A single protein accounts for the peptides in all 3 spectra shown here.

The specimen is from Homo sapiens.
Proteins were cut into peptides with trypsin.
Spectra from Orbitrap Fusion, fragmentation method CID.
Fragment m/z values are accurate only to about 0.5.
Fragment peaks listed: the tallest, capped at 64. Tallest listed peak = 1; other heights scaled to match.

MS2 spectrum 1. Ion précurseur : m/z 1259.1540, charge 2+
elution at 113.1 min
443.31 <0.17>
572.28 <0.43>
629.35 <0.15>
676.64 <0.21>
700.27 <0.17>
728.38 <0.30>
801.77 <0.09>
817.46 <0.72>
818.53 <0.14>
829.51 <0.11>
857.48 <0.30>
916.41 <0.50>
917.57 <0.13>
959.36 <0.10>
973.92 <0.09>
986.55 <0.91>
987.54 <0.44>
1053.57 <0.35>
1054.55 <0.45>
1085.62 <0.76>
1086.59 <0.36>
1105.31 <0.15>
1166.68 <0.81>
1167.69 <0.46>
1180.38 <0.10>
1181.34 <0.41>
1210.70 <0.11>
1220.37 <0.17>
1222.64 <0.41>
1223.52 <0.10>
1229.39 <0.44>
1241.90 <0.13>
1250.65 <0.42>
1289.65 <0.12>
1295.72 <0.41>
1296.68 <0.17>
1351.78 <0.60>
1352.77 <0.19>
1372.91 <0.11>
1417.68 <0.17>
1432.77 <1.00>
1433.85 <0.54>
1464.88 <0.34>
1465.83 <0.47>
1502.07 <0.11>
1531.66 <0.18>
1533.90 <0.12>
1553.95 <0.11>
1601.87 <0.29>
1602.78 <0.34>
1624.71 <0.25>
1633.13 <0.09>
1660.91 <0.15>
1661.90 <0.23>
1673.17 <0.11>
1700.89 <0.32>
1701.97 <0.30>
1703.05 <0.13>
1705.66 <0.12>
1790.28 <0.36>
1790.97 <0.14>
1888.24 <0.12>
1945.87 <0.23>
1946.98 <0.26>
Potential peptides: {"(+229.16)-NVEGVEEVHELHVWQLAGSR": "very strong, 99%"}
Marked peaks: 817.46 y7, 916.41 y8, 1053.57 y9, 1166.68 y10, 1295.72 y11, 1432.77 y12, 1660.91 y14, 443.31 b2, 572.28 b3, 629.35 b4, 728.38 b5, 857.48 b6, 986.55 b7, 1085.62 b8, 1222.64 b9, 1351.78 b10, 676.64 b10²⁺, 1464.88 b11, 1601.87 b12, 1700.89 b13, 829.51 a6, 818.53 y7 iso1, 917.57 y8 iso1, 987.54 b7 iso1, 1086.59 b8 iso1, 1167.69 y10 iso1, 1223.52 b9 iso1, 1296.68 y11 iso1, 1352.77 b10 iso1, 1433.85 y12 iso1, 1602.78 b12 iso1, 1701.97 b13 iso1

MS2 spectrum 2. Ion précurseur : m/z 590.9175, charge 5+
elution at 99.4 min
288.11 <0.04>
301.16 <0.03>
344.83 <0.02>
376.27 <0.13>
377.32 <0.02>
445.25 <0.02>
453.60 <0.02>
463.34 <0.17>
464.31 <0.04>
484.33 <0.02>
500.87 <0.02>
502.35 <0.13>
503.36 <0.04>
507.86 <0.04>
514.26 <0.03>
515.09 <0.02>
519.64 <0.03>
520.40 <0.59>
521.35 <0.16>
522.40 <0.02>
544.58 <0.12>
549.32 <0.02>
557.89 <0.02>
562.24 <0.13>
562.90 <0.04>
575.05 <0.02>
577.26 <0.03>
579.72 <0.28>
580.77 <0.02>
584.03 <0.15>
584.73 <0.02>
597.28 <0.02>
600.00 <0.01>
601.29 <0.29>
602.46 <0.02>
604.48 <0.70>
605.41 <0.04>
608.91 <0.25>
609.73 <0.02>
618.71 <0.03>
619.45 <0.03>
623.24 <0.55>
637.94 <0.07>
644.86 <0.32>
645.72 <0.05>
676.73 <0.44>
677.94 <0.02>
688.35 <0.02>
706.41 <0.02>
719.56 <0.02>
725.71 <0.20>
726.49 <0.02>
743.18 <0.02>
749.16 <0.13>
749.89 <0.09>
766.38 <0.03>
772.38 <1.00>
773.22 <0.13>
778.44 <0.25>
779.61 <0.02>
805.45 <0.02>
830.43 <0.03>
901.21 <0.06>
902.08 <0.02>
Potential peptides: {"(+229.16)-DVFHNHGIHATTIQPEFASVGSK(+229.16)": "very strong, 99%"}
Marked peaks: 376.27 y1, 463.34 y2, 520.40 y3, 619.45 y4, 706.41 y5, 676.73 b16³⁺, 725.71 b17³⁺, 749.16 b18³⁺, 778.44 b19³⁺, 502.35 y3-H2O, 377.32 y1 iso1, 464.31 y2 iso1, 521.35 y3 iso1

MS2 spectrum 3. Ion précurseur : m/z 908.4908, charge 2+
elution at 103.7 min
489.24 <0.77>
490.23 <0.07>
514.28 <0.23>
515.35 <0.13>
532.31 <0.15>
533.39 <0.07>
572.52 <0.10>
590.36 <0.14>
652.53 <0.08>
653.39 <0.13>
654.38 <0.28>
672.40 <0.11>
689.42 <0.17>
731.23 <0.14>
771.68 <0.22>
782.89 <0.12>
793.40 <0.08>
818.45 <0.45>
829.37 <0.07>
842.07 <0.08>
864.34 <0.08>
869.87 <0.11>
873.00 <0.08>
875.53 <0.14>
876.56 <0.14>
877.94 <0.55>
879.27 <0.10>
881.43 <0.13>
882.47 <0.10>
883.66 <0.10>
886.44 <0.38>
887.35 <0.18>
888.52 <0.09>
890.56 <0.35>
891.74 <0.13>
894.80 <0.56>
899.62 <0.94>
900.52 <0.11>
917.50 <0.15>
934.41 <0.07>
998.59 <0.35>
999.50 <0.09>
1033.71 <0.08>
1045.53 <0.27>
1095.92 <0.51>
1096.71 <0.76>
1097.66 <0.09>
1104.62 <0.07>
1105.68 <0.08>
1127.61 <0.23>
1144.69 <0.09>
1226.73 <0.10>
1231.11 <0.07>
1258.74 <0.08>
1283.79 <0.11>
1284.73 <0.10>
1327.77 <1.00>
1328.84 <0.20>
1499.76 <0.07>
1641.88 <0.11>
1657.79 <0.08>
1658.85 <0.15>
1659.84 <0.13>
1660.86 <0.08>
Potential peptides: {"(+229.16)-SGDTVEVQVNGNLVR": "very strong, 99%"}
Marked peaks: 672.40 y6, 998.59 y9, 1127.61 y10, 1226.73 y11, 1327.77 y12, 1499.76 y14, 489.24 b3, 590.36 b4, 689.42 b5, 818.45 b6, 917.50 b7, 1045.53 b8, 1144.69 b9, 1258.74 b10, 1641.88 b14, 654.38 y6-H2O, 490.23 b3 iso1, 999.50 y9 iso1, 1328.84 y12 iso1

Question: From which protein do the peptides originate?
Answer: Proton-coupled zinc antiporter SLC30A1 (SLC30A1, Q9Y6M5).

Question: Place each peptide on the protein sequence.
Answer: SGDTVEVQVNGNLVR (214-228), NVEGVEEVHELHVWQLAGSR (362-381), DVFHNHGIHATTIQPEFASVGSK (405-427).

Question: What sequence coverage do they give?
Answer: 11%, that is 58 of 507 residues.